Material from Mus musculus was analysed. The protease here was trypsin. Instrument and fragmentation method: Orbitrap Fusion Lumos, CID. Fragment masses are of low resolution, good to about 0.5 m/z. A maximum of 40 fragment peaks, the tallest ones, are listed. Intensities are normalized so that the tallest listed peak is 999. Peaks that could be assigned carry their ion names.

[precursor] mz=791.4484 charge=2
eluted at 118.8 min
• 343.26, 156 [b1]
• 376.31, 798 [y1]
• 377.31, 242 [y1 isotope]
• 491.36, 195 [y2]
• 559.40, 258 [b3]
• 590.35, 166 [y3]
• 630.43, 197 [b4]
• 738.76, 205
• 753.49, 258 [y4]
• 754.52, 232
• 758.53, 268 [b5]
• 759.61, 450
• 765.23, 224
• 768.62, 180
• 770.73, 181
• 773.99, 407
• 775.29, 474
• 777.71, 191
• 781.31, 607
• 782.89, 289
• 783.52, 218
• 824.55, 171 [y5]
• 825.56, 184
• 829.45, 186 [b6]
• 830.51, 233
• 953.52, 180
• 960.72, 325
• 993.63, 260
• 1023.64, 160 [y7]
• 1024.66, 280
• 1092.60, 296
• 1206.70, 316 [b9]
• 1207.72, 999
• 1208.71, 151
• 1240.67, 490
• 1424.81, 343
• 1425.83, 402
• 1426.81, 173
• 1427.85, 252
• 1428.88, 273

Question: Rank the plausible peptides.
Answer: [+229.1629]-LSEAQAYVDK[+229.1629]
ID confidence: firm

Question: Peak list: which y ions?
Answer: y1, y2, y3, y4, y5 and y7.

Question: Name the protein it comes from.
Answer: Interferon-induced protein with tetratricopeptide repeats 3 (Ifit3, Q64345), residues 110 to 119 (other genes whose proteins hold it: 1).